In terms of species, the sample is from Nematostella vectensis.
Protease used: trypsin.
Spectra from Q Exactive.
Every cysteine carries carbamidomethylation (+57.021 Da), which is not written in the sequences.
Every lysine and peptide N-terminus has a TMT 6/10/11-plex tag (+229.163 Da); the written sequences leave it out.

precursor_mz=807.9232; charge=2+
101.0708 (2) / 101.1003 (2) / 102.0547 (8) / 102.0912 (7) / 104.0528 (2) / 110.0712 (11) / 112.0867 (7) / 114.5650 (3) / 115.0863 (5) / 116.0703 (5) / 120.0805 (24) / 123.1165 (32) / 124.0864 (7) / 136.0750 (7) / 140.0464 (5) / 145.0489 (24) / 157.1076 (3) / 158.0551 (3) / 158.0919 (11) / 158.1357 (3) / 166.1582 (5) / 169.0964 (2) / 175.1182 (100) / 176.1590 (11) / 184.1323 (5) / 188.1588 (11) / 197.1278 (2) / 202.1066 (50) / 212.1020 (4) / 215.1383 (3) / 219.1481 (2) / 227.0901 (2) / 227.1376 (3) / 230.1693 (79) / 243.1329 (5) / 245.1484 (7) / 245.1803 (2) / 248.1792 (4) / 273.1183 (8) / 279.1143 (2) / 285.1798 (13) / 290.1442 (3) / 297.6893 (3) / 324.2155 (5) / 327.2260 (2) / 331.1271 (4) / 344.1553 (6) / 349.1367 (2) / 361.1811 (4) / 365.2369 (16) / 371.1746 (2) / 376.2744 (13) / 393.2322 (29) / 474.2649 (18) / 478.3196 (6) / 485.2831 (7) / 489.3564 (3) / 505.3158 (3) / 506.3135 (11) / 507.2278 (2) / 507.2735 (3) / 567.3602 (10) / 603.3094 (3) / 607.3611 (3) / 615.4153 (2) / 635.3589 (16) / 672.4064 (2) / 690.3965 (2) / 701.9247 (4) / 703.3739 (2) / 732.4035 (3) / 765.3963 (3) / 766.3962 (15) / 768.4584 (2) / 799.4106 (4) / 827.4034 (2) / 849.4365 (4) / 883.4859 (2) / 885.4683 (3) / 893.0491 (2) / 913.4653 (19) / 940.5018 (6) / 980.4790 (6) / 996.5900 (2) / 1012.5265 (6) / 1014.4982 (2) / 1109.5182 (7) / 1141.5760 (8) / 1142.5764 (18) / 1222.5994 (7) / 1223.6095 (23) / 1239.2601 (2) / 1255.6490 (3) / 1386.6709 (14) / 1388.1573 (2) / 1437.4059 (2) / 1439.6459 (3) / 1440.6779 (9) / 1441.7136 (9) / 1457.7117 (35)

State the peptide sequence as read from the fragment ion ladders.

The precursor appears at m/z 807.9232 with charge 2+; its neutral mass is 1613.832 Da.

Stepping through the y ions from the C-terminus, beginning from water plus a proton (19.018):
y1 175.1182: +156.1004 = R
y2 290.1442: +115.0260 = D
y3 361.1811: +71.0369 = A
y4 474.2649: +113.0838 = L/I
y5 603.3094: +129.0445 = E
y7 849.4365: +246.1271 = a gap that could be F + V
y8 980.4790: +131.0425 = M
y9 1109.5182: +129.0392 = E
y10 1222.5994: +113.0812 = L/I
Difference between MH+ and the last y ion: 392.24 = Y with the terminal +229.16

b series from the N-terminal end, starting value H+ (1.007):
b1 393.2322: +392.2249 = Y with the terminal +229.16
b2 506.3135: +113.0813 = L/I
b3 635.3589: +129.0454 = E
b4 766.3962: +131.0373 = M
b5 913.4653: +147.0691 = F
b6 1012.5265: +99.0612 = V
b7 1141.5760: +129.0495 = E

Matched to YLEMFVELADR, 1613.833 Da calc. The masses do not tell L from I, so that choice is not read from the ladders.

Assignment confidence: confident
Identified fragments: y1 (175.12), y2 (290.14), y3 (361.18), y4 (474.26), y5 (603.31), y7 (849.44), y8 (980.48), y9 (1109.52), y10 (1222.60), b1 (393.23), b2 (506.31), b3 (635.36), b4 (766.40), b5 (913.47), b6 (1012.53), b7 (1141.58), y1-H2O (157.11), y1-NH3 (158.09), y2-NH3 (273.12), y3-NH3 (344.16), a1 (365.24), a2 (478.32), a3 (607.36), a5 (885.47), parent-NH3++ (799.41), int EMFV (507.23), Imm-E (102.05), Imm-M (104.05), Imm-R-NH3 (112.09), Imm-F (120.08), Imm-Y (136.08), tag ion (230.17)